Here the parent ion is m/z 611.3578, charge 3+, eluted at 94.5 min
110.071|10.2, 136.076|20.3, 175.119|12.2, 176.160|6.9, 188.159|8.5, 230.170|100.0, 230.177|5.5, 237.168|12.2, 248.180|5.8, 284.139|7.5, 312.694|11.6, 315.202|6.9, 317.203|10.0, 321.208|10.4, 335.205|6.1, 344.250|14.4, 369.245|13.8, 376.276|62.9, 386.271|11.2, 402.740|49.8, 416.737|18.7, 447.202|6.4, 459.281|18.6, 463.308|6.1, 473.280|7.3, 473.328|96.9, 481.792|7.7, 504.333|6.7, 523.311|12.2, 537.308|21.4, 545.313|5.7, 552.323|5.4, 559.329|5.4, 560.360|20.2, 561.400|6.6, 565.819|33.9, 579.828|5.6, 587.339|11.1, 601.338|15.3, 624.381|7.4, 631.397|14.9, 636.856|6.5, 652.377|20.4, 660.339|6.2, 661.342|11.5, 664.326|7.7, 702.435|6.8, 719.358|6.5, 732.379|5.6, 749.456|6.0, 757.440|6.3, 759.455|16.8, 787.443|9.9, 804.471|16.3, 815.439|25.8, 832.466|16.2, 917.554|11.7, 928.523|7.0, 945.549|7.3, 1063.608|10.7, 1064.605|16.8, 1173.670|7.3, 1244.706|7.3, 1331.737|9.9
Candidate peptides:
- (tmt)-RPWYIQGAASPK(tmt), probability 0.99
Mass error: +0.3 ppm; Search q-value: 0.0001; Neutral mass: 1831.052 Da; Order not fixed by the main ion series: P2-W3
Fragment ions: immonium Y (136.076); cleaved tag (230.170); y2++ (237.168); int. PW (284.139); b3++ (335.205); y1+ (376.276); b1+ (386.271); b4++ (416.737); int. PWY (447.202); b5++ (473.280); y2+ (473.328); b6++ (537.308); y3+ (560.360); b7++ (565.819); b8++ (601.338); y4+ (631.397); b9++ (636.856); b3-NH3+ (652.377); y5+ (702.435); y6+ (759.455); a4+ (804.471); b4-NH3+ (815.439); b4+ (832.466); a5+ (917.554); b5-NH3+ (928.523); b5+ (945.549); y10-H2O+ (1331.737)

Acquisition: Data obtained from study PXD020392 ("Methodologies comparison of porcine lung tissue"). Source organism: Sus scrofa domesticus. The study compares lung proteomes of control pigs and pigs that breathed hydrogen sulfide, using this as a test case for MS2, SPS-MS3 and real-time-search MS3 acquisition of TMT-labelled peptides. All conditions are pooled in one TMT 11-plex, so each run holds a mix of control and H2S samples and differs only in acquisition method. Conditions of this sample: material: lung tissue; tmt mix: control and hydrogen sulfide inhalation lung samples; fraction: fraction 4. Cleaved with trypsin. MS2 spectra: HCD, acquired on Orbitrap Fusion Lumos.